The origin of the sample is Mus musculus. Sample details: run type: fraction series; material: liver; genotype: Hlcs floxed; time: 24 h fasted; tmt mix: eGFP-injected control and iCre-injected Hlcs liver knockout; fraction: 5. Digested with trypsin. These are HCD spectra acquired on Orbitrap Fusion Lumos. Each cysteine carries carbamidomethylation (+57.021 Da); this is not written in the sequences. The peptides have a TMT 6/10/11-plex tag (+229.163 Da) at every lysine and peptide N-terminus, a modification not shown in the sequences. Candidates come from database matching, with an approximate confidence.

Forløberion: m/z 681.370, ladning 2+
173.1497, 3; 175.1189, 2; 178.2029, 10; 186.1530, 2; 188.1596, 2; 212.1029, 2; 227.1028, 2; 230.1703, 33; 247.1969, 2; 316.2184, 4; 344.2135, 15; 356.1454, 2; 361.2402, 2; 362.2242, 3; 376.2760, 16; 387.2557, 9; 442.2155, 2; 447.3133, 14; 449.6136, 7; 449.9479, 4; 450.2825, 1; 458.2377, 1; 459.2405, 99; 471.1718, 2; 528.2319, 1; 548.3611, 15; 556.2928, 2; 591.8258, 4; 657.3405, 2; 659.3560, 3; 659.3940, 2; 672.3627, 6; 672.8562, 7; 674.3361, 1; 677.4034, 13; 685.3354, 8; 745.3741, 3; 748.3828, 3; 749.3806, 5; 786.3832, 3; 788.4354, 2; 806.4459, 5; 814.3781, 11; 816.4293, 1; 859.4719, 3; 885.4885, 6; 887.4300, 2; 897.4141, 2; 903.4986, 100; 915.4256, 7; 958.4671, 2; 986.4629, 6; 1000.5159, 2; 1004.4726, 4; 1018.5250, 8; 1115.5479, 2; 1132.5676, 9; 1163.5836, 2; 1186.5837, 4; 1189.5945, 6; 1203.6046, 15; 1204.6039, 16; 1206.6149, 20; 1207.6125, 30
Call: NDPEETAK - 99%
PTMs: only the fixed ones; Theoretical neutral mass: 1360.7240 Da; Backbone bonds with an ion: 7 of 7; Protein: Major vault protein (Mvp, Q9EQK5); Protein positions: 553-560; Measured neutral mass: 1360.725 Da; Order taken from the database: none
What each peak is: 376.2760 is y(1); 447.3133 is y(2); 548.3611 is y(3); 677.4034 is y(4); 806.4459 is y(5); 903.4986 is y(6); 1018.5250 is y(7); 344.2135 is b(1); 459.2405 is b(2); 556.2928 is b(3); 685.3354 is b(4); 814.3781 is b(5); 915.4256 is b(6); 986.4629 is b(7); 659.3940 is y(4)-H2O; 788.4354 is y(5)-H2O; 885.4885 is y(6)-H2O; 1000.5159 is y(7)-H2O; 442.2155 is b(2)-NH3; 897.4141 is b(6)-H2O; 316.2184 is a(1); 657.3405 is a(4); 786.3832 is a(5); 887.4300 is a(6); 958.4671 is a(7); 672.3627 is precursor-H2O²⁺; 672.8562 is precursor-NH3²⁺; 227.1028 is internal-PE; 356.1454 is internal-PEE; 471.1718 is internal-DPEE; 528.2319 is internal-PEETA; 230.1703 is whole tag